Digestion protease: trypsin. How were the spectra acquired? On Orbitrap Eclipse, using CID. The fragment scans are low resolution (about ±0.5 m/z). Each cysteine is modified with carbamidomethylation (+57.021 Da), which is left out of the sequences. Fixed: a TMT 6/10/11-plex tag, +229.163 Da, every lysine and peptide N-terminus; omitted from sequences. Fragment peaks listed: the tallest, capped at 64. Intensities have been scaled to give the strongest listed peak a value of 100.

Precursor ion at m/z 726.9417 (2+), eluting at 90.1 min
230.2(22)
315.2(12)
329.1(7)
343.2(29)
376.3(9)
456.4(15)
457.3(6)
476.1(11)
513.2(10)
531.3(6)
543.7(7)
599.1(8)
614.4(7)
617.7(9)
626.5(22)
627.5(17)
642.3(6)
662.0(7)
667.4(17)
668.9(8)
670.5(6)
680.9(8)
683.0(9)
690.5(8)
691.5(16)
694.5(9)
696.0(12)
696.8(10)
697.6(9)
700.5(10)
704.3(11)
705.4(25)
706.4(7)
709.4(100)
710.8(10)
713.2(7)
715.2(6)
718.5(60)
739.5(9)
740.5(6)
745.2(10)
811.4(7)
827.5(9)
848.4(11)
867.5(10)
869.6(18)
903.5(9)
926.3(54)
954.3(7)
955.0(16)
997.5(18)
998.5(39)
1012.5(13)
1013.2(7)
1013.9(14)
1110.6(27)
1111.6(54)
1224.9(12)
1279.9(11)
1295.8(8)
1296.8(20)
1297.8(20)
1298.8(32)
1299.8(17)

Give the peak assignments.
827.5	y(6)
997.5	y(8)
1110.6	y(9)
343.2	b(1)
456.4	b(2)
513.2	b(3)
626.5	b(4)
739.5	b(5)
867.5	b(6)
315.2	a(1)
457.3	b(2) M+1

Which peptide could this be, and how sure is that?
ILGLLQTYFR 0.99